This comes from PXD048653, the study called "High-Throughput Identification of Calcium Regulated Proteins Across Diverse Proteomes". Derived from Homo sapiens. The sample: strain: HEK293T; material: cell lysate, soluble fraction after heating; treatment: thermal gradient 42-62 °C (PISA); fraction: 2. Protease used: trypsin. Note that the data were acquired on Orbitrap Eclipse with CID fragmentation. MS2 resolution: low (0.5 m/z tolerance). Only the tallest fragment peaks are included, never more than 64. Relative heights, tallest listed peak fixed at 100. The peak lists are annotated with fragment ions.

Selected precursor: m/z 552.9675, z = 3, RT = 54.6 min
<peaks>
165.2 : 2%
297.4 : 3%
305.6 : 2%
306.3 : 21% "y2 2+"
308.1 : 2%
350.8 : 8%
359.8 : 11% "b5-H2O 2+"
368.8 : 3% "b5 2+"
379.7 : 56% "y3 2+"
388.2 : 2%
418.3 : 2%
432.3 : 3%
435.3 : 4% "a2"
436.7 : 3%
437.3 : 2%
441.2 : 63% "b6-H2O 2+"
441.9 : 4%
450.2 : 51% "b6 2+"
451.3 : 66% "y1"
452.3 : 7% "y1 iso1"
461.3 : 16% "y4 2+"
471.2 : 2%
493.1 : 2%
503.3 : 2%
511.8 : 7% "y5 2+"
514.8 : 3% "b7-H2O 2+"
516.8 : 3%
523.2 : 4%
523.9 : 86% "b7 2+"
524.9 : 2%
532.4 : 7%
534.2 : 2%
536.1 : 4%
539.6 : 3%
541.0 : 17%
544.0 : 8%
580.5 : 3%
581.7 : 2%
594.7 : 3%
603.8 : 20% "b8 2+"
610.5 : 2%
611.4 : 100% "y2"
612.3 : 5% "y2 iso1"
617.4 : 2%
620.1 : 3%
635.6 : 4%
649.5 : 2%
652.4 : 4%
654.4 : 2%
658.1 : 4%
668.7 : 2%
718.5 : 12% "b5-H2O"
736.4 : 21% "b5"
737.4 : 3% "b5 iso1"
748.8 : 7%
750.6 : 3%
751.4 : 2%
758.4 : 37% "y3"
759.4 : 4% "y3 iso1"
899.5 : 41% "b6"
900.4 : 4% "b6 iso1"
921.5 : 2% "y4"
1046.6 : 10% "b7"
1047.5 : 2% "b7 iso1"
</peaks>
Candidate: [TMTpro]-SAATTYFC[Carbamidomethyl]K[TMTpro]
Conf.: confident
Competing matches: nothing close
Mods: a TMTpro tag on the N-terminus, carbamidomethylation on C8 and a TMTpro tag on K9 | Chemical formula: C62[13C]14H119N13[15N]4O21S | Error: -1.9 ppm | Share of listed intensity explained: 83% | Cleavages seen: 5 of 8 | From protein: Platelet-activating factor acetylhydrolase 2, cytoplasmic (PAFAH2, Q99487) | Position in protein: 140-148 | Precursor neutral mass: 1655.881 Da